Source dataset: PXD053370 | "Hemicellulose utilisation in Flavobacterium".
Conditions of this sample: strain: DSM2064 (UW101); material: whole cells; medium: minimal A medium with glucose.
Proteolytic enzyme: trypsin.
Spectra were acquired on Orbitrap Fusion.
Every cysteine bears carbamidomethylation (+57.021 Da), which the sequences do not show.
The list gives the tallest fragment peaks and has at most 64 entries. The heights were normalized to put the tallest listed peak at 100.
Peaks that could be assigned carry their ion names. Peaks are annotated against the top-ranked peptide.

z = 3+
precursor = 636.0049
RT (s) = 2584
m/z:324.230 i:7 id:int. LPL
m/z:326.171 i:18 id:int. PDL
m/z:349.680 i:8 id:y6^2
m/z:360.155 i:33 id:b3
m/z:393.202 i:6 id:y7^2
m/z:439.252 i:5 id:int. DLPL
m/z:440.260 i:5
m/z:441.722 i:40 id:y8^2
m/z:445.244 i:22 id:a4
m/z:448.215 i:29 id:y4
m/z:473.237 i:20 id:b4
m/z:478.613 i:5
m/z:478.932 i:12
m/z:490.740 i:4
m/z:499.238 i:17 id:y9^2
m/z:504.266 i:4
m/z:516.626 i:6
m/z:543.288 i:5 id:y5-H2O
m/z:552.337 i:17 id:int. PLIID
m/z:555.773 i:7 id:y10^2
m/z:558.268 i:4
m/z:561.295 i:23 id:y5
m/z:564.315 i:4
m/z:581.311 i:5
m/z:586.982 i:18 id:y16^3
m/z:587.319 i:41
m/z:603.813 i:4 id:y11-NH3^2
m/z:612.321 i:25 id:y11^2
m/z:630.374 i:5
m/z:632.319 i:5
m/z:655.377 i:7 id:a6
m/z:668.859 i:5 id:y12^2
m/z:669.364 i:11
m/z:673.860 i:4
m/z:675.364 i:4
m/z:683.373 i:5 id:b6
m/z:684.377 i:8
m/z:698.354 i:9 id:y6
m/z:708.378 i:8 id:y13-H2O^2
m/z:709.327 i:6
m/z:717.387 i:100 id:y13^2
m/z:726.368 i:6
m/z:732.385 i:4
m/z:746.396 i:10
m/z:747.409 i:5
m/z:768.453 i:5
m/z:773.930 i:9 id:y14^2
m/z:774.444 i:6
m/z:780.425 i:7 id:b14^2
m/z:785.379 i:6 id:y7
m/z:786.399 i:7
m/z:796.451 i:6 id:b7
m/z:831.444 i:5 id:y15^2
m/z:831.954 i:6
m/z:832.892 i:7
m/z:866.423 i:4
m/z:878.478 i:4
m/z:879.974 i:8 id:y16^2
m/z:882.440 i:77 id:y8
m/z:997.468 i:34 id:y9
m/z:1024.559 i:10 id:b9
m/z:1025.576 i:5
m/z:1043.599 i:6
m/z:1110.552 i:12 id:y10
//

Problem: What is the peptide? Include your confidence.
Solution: FPDLPLIIDPSHITGDR
Confidence: near certain